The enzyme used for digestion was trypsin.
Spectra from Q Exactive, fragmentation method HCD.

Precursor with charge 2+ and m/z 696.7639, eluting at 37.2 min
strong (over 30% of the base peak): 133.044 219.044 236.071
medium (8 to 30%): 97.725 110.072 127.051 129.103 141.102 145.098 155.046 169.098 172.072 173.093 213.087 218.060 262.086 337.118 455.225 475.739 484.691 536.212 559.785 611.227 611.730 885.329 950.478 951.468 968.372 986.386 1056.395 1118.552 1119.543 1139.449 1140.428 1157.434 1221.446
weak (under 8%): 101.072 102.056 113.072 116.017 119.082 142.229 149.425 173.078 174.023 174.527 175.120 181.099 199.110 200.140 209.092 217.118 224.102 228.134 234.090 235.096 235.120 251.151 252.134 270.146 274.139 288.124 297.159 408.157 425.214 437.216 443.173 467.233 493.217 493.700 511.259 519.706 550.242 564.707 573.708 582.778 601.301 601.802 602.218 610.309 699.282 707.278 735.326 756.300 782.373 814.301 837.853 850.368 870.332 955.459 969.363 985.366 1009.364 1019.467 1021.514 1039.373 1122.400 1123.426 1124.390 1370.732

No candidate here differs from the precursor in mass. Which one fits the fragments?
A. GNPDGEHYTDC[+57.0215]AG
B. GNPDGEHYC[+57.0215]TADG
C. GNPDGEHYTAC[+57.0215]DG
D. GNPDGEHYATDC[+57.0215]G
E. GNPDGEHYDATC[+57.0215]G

Pick E, GNPDGEHYDATC[+57.0215]G. Totals of matched b and y ions: 7 for A, 7 for B, 7 for C, 9 for D and 13 for E.

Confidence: 0.99
Explained peaks: 236.07 [y2], 337.12 [y3], 408.16 [y4], 1009.36 [y9], 1124.39 [y10], 1221.45 [y11], 611.23 [y11++], 172.07 [b2], 707.28 [b7], 870.33 [b8], 985.37 [b9], 1056.40 [b10], 1157.43 [b11], 218.06 [y2-H2O], 602.22 [y11-H2O++], 155.05 [b2-NH3], 1039.37 [b10-NH3], 519.71 [b10-H2O++], 1139.45 [b11-H2O], 1140.43 [b11-NH3], 536.21 [internal-PDGEH], 102.06 [E immonium], 110.07 [H immonium], 133.04 [C(cam) immonium], 173.08 [b2 isotope], 611.73 [y11++ isotope]